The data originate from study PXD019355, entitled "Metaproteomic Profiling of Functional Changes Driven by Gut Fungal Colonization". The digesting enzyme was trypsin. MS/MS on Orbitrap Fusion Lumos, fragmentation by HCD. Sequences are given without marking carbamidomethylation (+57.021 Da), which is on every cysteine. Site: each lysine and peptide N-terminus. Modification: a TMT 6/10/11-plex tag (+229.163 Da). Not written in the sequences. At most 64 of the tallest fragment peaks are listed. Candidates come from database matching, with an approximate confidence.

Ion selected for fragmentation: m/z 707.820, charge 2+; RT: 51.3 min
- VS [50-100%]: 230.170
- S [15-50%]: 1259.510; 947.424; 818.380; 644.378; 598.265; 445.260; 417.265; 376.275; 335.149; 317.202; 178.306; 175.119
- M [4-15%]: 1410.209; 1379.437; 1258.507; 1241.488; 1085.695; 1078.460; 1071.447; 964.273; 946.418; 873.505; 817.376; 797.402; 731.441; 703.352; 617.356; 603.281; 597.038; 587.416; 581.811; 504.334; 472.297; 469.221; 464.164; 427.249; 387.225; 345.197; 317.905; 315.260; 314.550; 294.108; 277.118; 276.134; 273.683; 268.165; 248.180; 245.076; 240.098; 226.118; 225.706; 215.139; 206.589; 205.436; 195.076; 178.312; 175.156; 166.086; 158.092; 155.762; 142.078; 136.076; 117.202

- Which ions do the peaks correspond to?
  175.119: y1 +R
469.221: y3 +MY
598.265: y4 +E
345.197: b1 +D
603.281: b3 +EE
817.376: b5 +VD
946.418: b6 +E
158.092: y1-17
317.202: a1
136.076: immonium Y
230.170: tag ion

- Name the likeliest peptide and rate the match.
    DEEVDEMYR	very high, 99%